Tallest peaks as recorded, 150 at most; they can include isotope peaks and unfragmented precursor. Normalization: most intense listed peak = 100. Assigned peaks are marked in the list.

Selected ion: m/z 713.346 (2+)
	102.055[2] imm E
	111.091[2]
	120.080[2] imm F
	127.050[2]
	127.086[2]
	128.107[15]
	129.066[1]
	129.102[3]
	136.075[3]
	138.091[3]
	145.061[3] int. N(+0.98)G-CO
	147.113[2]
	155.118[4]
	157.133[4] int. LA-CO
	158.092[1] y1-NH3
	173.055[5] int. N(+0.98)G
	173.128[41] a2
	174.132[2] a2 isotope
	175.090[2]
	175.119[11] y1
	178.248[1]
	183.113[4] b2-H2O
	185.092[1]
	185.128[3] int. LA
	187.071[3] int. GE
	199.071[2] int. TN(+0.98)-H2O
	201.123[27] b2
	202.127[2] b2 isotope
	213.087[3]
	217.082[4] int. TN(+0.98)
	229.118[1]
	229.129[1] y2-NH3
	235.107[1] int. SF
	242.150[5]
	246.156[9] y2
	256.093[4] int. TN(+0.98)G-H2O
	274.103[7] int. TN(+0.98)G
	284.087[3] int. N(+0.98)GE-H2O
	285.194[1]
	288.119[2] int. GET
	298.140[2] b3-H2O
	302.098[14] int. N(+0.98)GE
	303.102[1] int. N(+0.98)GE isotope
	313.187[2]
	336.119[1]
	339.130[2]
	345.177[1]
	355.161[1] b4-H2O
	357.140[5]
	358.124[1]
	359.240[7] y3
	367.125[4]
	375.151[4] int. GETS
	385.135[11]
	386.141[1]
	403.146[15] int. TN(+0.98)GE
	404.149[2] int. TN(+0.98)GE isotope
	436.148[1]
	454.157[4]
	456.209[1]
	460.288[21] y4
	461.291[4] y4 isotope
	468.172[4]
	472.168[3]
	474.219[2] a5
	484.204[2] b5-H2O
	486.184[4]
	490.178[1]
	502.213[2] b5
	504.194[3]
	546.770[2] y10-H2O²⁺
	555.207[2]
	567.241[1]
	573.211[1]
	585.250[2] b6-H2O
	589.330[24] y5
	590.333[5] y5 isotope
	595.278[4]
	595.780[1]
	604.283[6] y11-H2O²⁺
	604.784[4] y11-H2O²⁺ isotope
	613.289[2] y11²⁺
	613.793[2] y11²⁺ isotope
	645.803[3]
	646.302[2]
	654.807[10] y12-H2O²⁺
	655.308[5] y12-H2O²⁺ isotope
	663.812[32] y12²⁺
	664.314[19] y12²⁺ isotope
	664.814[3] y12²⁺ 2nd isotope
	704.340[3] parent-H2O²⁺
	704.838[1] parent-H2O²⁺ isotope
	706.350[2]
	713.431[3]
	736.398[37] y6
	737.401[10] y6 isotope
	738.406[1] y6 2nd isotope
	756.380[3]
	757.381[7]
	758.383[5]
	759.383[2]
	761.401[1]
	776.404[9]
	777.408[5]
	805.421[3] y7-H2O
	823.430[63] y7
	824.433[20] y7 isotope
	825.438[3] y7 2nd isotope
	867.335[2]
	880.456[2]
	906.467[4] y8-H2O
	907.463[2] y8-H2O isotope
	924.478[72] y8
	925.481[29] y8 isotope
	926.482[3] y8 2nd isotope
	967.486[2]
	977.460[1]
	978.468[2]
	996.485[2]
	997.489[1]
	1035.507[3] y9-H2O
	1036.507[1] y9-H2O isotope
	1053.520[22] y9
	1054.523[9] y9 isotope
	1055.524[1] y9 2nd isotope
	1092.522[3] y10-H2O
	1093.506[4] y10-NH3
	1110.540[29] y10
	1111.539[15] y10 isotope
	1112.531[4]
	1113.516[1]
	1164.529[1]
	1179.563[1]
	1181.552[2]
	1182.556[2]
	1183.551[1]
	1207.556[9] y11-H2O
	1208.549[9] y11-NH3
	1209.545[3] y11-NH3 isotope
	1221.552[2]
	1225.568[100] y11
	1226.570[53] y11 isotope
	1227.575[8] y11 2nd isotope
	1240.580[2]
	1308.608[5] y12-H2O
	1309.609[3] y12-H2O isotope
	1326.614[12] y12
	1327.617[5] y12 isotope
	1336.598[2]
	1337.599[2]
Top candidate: VTN(+0.98)GETSFETLAR - confident
Modified residues: deamidation on N3
Calculated monoisotopic mass: 1424.6783 Da
Share of listed intensity explained: 83%

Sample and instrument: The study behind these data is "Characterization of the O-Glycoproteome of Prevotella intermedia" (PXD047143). The sample analysed here came from Prevotella intermedia ATCC 25611 = DSM 20706. Experimental condition: strain: ATCC 25611. Digestion enzyme: trypsin. Which instrument? Orbitrap Fusion Lumos.